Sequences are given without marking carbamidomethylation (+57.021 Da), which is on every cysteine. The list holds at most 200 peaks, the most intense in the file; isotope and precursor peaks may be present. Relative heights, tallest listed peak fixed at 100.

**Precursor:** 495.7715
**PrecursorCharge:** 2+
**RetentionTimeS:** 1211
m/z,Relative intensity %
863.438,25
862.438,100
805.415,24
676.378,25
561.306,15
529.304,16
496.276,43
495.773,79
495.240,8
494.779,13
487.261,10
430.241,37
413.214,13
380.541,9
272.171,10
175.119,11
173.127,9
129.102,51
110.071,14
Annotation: 175.119 y1 +R, 430.241 y4 +PGT, 529.304 y5 +V, 676.378 y6 +F, 805.415 y7 +E, 862.438 y8 +G, 561.306 b5, 413.214 y4-NH3, 487.261 precursor-NH3^2, 495.773 precursor^2, 496.276 precursor^2+i, 863.438 y8+i
Peptide candidates: {"KGEFVPGTR": "99%"}
Chemical formula: C44H71N13O13; Precursor error: -1.0 ppm; Share of listed intensity explained: 78%; Cleavages seen: 6 of 8; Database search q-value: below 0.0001; Precursor neutral mass: 989.528 Da

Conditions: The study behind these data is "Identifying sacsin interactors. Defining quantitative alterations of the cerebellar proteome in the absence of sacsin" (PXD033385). The study covers Homo sapiens and Mus musculus. The sample: strain: C57BL/6; material: cerebellum; genotype: Sacs knockout; extract: whole tissue lysate (8 M urea); method: Orbitrap Exploris 480. The peptides come from proteins digested with trypsin. Fragmented by HCD.